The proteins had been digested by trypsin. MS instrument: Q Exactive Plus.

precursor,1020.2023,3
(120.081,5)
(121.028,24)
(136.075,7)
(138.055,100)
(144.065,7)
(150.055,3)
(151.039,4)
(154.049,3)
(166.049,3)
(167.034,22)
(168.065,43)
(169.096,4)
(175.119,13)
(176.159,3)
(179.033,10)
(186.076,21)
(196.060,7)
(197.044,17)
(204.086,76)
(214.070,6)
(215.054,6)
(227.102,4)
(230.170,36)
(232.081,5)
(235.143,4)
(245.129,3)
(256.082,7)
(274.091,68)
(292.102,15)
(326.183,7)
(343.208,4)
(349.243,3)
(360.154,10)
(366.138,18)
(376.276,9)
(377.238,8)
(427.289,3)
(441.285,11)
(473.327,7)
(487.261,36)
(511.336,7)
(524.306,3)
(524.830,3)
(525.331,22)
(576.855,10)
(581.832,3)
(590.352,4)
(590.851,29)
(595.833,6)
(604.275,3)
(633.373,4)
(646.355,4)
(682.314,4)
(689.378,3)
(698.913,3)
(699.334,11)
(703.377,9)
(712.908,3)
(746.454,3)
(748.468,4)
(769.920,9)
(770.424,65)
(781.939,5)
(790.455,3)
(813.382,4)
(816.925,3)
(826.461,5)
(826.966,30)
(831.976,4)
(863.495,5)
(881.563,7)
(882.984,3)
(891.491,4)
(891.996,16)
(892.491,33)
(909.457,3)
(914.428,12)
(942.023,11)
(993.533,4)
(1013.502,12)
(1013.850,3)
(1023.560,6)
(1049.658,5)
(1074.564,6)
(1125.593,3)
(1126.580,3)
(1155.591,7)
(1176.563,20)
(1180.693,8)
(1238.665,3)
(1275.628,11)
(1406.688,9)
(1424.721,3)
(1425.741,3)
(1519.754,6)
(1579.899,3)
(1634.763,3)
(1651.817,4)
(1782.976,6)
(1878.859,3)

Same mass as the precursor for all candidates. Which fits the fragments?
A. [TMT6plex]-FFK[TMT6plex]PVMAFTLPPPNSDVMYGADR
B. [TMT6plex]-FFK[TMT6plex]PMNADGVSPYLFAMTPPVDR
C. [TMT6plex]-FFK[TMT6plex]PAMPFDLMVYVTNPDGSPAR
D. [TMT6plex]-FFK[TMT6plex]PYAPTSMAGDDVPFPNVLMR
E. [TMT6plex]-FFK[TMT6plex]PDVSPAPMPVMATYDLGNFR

[TMT6plex]-FFK[TMT6plex]PAMPFDLMVYVTNPDGSPAR, choice C. How many b and y ions match? 5 for A, 7 for B, 24 for C, 6 for D and 5 for E.

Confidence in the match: high, 99%
Peak labels: [(120.081, "imm F"), (136.075, "imm Y"), (175.119, "y1"), (230.170, "tag ion"), (326.183, "y3-NH3"), (343.208, "y3"), (349.243, "a1"), (360.154, "internal PFD"), (377.238, "b1"), (441.285, "b3++"), (487.261, "y5"), (524.306, "b2"), (525.331, "b5++"), (590.851, "b6++"), (604.275, "internal PFDLM"), (682.314, "y7-NH3"), (699.334, "y7"), (712.908, "b8++"), (770.424, "b9++"), (813.382, "y8"), (826.966, "b10++"), (881.563, "b3"), (892.491, "b11++"), (914.428, "y9"), (942.023, "b12++"), (1013.502, "y10"), (1023.560, "b13++"), (1049.658, "b5"), (1176.563, "y11"), (1180.693, "b6"), (1275.628, "y12"), (1519.754, "y14")]